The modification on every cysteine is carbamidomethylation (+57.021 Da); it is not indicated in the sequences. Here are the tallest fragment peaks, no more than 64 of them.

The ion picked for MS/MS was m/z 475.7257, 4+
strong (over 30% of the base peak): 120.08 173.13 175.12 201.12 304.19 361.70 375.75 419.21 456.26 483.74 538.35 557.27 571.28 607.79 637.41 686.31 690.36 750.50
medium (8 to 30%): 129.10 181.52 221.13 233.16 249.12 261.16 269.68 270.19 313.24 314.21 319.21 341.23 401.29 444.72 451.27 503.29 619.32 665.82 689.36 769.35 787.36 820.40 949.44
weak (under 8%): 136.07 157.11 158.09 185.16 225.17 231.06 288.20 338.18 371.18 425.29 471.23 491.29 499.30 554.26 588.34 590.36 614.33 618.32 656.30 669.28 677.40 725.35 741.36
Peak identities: [(175.12, "y1 +R"), (338.18, "y2 +Y"), (451.27, "y3 +L"), (304.19, "y4²⁺ +R"), (361.70, "y5²⁺ +D"), (419.21, "y6²⁺ +D"), (483.74, "y7²⁺ +E"), (557.27, "y8²⁺ +F"), (607.79, "y9²⁺ +T"), (270.19, "b2 +RL"), (341.23, "b3 +A"), (456.26, "b4 +D"), (571.28, "b5 +D"), (686.31, "b6 +D"), (787.36, "b7 +T"), (157.11, "y1-H2O"), (158.09, "y1-NH3"), (820.40, "y6-NH3"), (949.44, "y7-NH3"), (656.30, "y10-H2O²⁺"), (554.26, "b5-NH3"), (669.28, "b6-NH3"), (769.35, "b7-H2O"), (313.24, "a3"), (471.23, "p-H2O⁴⁺"), (221.13, "TF-CO internal"), (231.06, "DD internal"), (249.12, "TF internal"), (120.08, "immonium F"), (136.07, "immonium Y")]
Candidate: RLADDDTFEDDRLYR
Confidence: 99%
Molecular formula: C80H122N24O30 | Theoretical neutral mass: 1898.8759 Da | Precursor mass error: -1.1 ppm | Share of listed intensity explained: 58% | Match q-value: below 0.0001 | Species: Toxoplasma gondii | Order not shown by the fragments: R1-L2
Probably mixed in: TVLVHLLR, 2+, precursor 475.81. Ions: b2 201.12, y2 288.20, b3 314.21, y3 401.29, y4 538.35, y5 637.41, y6 750.50

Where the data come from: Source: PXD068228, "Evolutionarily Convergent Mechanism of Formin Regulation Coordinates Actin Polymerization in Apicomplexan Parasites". Species of origin: Toxoplasma gondii ME49. Recorded for this sample: strain: ME49; extract: in-gel tryptic digest. Peptides were generated by digestion with trypsin. Data were collected on Orbitrap Eclipse.